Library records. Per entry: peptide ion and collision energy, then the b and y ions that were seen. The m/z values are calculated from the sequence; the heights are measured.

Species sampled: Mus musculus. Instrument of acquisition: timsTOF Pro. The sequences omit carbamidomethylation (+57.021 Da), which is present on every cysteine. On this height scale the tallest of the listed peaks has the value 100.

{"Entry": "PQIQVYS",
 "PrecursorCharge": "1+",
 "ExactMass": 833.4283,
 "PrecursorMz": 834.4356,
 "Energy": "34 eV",
 "msms": [[339.203,48,"b(3)"],[467.261,62,"b(4)"],[496.240,46,"y(4)"],[566.330,100,"b(5)"],[609.324,5,"y(5)"],[729.393,45,"b(6)"],[737.383,14,"y(6)"]]}

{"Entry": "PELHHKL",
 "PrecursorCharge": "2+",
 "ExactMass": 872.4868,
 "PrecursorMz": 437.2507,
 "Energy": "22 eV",
 "msms": [[340.187,100,"b(3)"],[397.256,59,"y(3)"],[477.246,45,"b(4)"],[534.315,80,"y(4)"],[614.305,69,"b(5)"],[647.399,81,"y(5)"],[776.441,36,"y(6)"]]}

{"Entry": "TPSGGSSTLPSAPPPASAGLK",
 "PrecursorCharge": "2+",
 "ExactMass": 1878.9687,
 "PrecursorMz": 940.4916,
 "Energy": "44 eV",
 "msms": [[317.218,48,"y(3)"],[388.255,30,"y(4)"],[475.287,25,"y(5)"],[487.215,12,"b(6)"],[546.325,24,"y(6)"],[574.247,5,"b(7)"],[643.377,42,"y(7)"],[675.294,27,"b(8)"],[740.430,36,"y(8)"],[788.378,100,"b(9)"],[837.483,25,"y(9)"],[885.431,20,"b(10)"],[908.520,28,"y(10)"],[972.463,16,"b(11)"],[995.552,21,"y(11)"],[1043.500,26,"b(12)"],[1092.605,76,"y(12)"]]}

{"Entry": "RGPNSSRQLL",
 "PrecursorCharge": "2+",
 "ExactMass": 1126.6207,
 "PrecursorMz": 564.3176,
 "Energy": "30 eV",
 "msms": [[373.245,47,"y(3)"],[425.226,100,"b(4)"],[512.258,43,"b(5)"],[529.346,65,"y(4)"],[599.290,25,"b(6)"],[703.410,55,"y(6)"],[755.391,62,"b(7)"],[817.453,32,"y(7)"],[914.505,37,"y(8)"],[971.527,56,"y(9)"]]}

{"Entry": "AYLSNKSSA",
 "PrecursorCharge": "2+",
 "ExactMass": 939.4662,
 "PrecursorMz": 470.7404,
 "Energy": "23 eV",
 "msms": [[348.192,34,"b(3)"],[435.224,41,"b(4)"],[506.257,100,"y(5)"],[593.289,92,"y(6)"],[677.362,28,"b(6)"],[706.373,67,"y(7)"],[764.394,12,"b(7)"],[851.426,38,"b(8)"],[869.436,12,"y(8)"]]}

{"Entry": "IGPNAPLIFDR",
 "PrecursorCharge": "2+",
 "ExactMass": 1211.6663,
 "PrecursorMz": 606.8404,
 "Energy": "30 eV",
 "msms": [[382.208,19,"b(4)"],[437.214,69,"y(3)"],[453.246,67,"b(5)"],[550.298,96,"y(4)"],[663.382,45,"y(5)"],[760.435,100,"y(6)"],[776.466,9,"b(8)"],[831.472,54,"y(7)"],[945.515,50,"y(8)"],[1042.568,25,"y(9)"],[1099.589,21,"y(10)"]]}

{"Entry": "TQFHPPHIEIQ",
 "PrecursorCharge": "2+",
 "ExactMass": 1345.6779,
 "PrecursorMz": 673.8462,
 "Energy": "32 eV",
 "msms": [[514.241,78,"b(4)"],[833.452,76,"y(7)"],[845.405,91,"b(7)"],[958.489,52,"b(8)"],[970.510,98,"y(8)"],[1087.532,100,"b(9)"]]}

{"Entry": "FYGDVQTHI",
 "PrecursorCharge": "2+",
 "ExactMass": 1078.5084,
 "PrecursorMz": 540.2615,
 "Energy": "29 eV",
 "msms": [[311.139,17,"b(2)"],[368.160,11,"b(3)"],[370.208,17,"y(3)"],[483.187,7,"b(4)"],[498.267,14,"y(4)"],[582.256,1,"b(5)"],[597.336,23,"y(5)"],[710.314,5,"b(6)"],[712.362,15,"y(6)"],[769.384,100,"y(7)"],[811.362,12,"b(7)"],[932.447,23,"y(8)"],[948.421,8,"b(8)"]]}

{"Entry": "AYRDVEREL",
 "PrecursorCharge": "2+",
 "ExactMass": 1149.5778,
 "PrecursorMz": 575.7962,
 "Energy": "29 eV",
 "msms": [[391.209,100,"b(3)"],[417.246,46,"y(3)"],[506.236,41,"b(4)"],[546.288,68,"y(4)"],[605.304,37,"b(5)"],[645.357,67,"y(5)"],[734.347,33,"b(6)"],[760.384,17,"y(6)"]]}

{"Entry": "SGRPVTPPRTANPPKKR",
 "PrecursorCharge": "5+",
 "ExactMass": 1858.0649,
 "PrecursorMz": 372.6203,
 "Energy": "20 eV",
 "msms": [[301.162,41,"b(3)"],[303.214,33,"y(2)"],[313.211,51,"y(5)²⁺"],[370.232,60,"y(6)²⁺"],[398.215,41,"b(4)"],[431.309,63,"y(3)"],[456.275,49,"y(8)²⁺"],[497.283,50,"b(5)"],[528.362,100,"y(4)"],[582.852,96,"y(10)²⁺"],[598.331,65,"b(6)"],[625.414,51,"y(5)"],[631.378,87,"y(11)²⁺"],[666.363,7,"b(13)²⁺"],[681.902,94,"y(12)²⁺"],[739.457,41,"y(6)"]]}